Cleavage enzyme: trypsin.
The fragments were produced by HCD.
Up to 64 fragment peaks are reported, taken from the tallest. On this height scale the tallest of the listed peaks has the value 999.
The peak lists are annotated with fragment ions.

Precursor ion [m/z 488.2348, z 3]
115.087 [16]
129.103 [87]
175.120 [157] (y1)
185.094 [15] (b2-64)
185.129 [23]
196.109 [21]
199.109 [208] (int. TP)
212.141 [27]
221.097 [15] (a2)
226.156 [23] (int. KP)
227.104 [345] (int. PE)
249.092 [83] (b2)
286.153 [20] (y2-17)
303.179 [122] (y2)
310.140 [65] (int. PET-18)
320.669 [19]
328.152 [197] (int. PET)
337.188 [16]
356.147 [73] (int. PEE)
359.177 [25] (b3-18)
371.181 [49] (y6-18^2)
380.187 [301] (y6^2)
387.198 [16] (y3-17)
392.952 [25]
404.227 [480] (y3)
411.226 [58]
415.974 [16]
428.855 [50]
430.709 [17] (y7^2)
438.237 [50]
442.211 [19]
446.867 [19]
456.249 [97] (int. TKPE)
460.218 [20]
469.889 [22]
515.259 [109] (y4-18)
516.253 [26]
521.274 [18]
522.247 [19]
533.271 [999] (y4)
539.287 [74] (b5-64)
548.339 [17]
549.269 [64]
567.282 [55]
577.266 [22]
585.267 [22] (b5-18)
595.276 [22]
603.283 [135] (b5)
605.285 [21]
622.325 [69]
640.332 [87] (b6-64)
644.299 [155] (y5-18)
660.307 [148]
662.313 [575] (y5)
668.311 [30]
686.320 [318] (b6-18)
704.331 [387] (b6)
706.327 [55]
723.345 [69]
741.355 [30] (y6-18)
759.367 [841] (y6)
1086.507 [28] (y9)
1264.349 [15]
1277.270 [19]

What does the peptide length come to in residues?
It contains 12 residues.

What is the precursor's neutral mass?
1461.683 Da [(m/z − 1.00728) × 3].

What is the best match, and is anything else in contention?
M[Oxidation]TKPETPEETQR
Chance of being right: 0.99